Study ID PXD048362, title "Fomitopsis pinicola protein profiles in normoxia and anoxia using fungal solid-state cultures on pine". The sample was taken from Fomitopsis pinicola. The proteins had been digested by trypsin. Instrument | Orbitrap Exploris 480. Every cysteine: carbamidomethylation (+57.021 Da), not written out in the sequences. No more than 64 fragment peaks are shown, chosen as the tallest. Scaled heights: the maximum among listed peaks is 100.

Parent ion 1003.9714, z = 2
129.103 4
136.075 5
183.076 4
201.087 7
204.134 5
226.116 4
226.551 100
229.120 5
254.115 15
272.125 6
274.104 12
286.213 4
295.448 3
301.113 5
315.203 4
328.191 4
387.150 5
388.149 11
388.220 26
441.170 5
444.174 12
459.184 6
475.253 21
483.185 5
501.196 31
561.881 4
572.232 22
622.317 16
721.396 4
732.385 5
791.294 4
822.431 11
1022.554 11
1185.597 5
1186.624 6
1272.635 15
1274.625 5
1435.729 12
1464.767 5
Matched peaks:
mz,ion
204.134,y2 +GK
388.220,y4 +PS
475.253,y5 +S
622.317,y6 +F
721.396,y7 +V
822.431,y8 +T
1022.554,y10 +SL
1185.597,y11 +Y
1272.635,y12 +S
1435.729,y13 +Y
201.087,b2 +[+42.0106]-AS
272.125,b3 +A
387.150,b4 +D
444.174,b5 +G
501.196,b6 +G
572.232,b7 +A
129.103,y1-H2O
183.076,b2-H2O
254.115,b3-H2O
483.185,b6-H2O
274.104,int(SAD)
301.113,int(ADGG)
136.075,immonium Y
Match: [+42.0106]-ASADGGAYSYSLTVFSPSGK
Certainty: confident
Modified residues: acetylation on the N-terminus | Error: +0.7 ppm | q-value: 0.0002